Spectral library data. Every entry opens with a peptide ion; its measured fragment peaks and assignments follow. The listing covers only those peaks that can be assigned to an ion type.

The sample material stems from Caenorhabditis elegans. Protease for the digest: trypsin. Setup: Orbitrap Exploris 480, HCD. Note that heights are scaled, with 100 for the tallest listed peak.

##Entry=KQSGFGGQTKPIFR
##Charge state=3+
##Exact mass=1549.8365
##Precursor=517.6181
120.080 | 71 <b2-H2O^2+>
175.118 | 23 <y1>
240.132 | 12 <b2-NH3>
502.281 | 15 <y9^2+>
511.941 | 20 <prec-NH3^3+>
512.278 | 25 <prec-NH3^3+ isotope>
532.321 | 100 <y4>
548.278 | 11 <b5>
604.326 | 21 <y11^2+>
605.294 | 29 <b6>
639.324 | 11 <y12-NH3^2+>
647.844 | 48 <y12^2+>
660.418 | 11 <y5>
703.358 | 53 <y13-NH3^2+>
711.874 | 17 <y13^2+>
761.468 | 16 <y6>
790.382 | 12 <b8>
891.429 | 11 <b9>
1003.564 | 11 <y9>
Confidence: 99%